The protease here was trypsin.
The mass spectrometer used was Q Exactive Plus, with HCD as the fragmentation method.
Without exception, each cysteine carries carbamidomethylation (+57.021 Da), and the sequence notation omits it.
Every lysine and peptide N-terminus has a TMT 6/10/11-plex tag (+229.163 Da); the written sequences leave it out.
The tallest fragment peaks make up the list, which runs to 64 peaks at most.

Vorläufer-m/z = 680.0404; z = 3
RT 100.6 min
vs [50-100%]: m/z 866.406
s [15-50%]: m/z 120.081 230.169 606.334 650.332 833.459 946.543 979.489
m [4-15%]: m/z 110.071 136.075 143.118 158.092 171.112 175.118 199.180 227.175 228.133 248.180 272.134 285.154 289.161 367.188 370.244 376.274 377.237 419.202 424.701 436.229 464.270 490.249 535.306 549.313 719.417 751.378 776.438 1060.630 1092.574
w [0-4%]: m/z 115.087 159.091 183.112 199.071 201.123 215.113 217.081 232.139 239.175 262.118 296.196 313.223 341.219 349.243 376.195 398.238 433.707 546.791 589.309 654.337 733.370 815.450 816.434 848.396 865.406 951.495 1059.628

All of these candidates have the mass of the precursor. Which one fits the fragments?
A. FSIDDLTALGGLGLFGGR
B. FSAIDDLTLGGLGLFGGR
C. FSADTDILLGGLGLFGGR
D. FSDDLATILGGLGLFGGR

C = FSADTDILLGGLGLFGGR. The number of matched b and y ions is 13 for A, 14 for B, 19 for C and 15 for D.

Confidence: almost certain, 99%
Ion assignments:
imm(F)	120.081
int LG-CO	143.118
y1-NH3	158.092
int LG	171.112
y1	175.118
int DT-H2O	199.071
int IL-CO	199.180
y2-NH3	215.113
int DT	217.081
int IL	227.175
int LGG	228.133
intact tag	230.169
y2	232.139
int FGG	262.118
y3-NH3	272.134
int GGLG	285.154
y3	289.161
int LLGG	341.219
a1	349.243
b1	377.237
y4-NH3	419.202
y4	436.229
b2	464.270
b3	535.306
y5	549.313
y6-NH3	589.309
y6	606.334
b4	650.332
y7	719.417
b5-H2O	733.370
b5	751.378
y8	776.438
y9-NH3	816.434
y9	833.459
b6-H2O	848.396
b6	866.406
y10	946.543
a7	951.495
b7	979.489
y11	1059.628
y11 isotope	1060.630
b8	1092.574